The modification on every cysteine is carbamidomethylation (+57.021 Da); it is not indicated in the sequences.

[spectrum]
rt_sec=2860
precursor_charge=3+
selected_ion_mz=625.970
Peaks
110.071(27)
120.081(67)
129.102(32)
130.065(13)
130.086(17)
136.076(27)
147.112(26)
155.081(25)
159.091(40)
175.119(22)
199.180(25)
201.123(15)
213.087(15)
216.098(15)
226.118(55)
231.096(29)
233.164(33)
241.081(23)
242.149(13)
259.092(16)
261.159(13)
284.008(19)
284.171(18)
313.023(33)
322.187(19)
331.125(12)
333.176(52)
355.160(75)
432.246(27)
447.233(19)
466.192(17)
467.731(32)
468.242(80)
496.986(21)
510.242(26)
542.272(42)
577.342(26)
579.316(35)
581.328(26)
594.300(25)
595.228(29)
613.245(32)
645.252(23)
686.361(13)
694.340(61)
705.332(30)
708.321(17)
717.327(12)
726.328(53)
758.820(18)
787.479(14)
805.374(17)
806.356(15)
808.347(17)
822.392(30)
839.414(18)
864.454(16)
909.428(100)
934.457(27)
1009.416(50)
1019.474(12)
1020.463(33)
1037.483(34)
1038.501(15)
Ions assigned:
mz,ion
909.428,y_8
468.242,PQEL internal
355.160,EPQ internal
120.081,imm. F
694.340,y_6
226.118,PQ internal
726.328,b_6
333.176,y_3
579.316,y_5
1037.483,y_9
1020.463,y_9-NH3
613.245,b_5
129.102,y_1-H2O
822.392,y_7
231.096,a_2
595.228,b_5-H2O
432.246,y_4
510.242,y_9-H2O(2+)
147.112,y_1
581.328,PQELL internal
241.081,b_2-H2O
839.414,b_7
466.192,b_4-H2O
130.086,y_1-NH3
805.374,y_7-NH3
708.321,b_6-H2O
259.092,b_2
216.098,QS internal
242.149,LQ internal
331.125,SQD internal
1019.474,y_9-H2O
Interpretation: EEPQELLQSQDFVGEK
Reliability: 99%
Modified residues: none
Formula: C81H126N20O31
Bond coverage: 11 of 15
Organism: Homo sapiens
Precursor neutral mass: 1874.888 Da

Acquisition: The sample was taken from Homo sapiens. The proteins had been digested by trypsin. The fragmentation method was HCD.